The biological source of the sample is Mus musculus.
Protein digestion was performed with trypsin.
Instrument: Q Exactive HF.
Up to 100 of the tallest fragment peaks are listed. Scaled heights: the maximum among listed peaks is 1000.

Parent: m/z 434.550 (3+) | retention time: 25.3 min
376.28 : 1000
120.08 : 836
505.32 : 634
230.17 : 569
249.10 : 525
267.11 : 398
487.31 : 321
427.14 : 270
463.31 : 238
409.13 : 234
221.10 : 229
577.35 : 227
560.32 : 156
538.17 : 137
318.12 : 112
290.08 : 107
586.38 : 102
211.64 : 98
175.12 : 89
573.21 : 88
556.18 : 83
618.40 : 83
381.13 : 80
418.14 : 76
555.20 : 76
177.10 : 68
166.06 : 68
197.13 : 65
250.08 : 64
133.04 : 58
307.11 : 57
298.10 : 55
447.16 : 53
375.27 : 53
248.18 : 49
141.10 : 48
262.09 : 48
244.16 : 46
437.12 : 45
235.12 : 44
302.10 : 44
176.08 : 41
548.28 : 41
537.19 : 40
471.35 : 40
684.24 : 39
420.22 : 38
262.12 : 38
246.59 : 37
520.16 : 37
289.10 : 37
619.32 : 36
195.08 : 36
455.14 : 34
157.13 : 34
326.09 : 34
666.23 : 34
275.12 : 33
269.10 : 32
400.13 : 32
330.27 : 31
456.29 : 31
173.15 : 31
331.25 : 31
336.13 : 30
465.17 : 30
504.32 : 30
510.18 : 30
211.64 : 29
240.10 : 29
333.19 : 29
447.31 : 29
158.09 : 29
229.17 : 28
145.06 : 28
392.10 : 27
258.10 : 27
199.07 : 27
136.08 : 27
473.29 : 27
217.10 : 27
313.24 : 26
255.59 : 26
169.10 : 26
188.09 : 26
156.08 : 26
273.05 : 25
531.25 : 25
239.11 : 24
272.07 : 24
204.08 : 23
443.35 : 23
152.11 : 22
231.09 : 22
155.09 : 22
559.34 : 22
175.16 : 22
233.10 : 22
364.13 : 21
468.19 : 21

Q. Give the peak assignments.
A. y(1) +K[TMT6plex] = 376.28 | y(2) +E = 505.32 | y(3) +L = 618.40 | b(2) +EH = 267.11 | b(3) +C[Carbamidomethyl] = 427.14 | b(4) +E = 556.18 | b(5) +Q = 684.24 | y(2)-H2O = 487.31 | y(2)-H2O^2+ = 244.16 | b(2)-H2O = 249.10 | b(3)-H2O = 409.13 | b(4)-H2O = 538.17 | b(5)-H2O = 666.23 | a(2) = 239.11 | C[Carbamidomethyl]E-CO internal = 262.09 | C[Carbamidomethyl]E-H2O internal = 272.07 | C[Carbamidomethyl]E internal = 290.08 | HC[Carbamidomethyl] internal = 298.10 | C[Carbamidomethyl]EQ-H2O internal = 400.13 | C[Carbamidomethyl]EQ internal = 418.14 | HC[Carbamidomethyl]EQ internal = 555.20 | Imm-C(cam) = 133.04 | cleaved tag = 230.17

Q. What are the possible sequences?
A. EHC[Carbamidomethyl]EQLEK[TMT6plex], probability 99%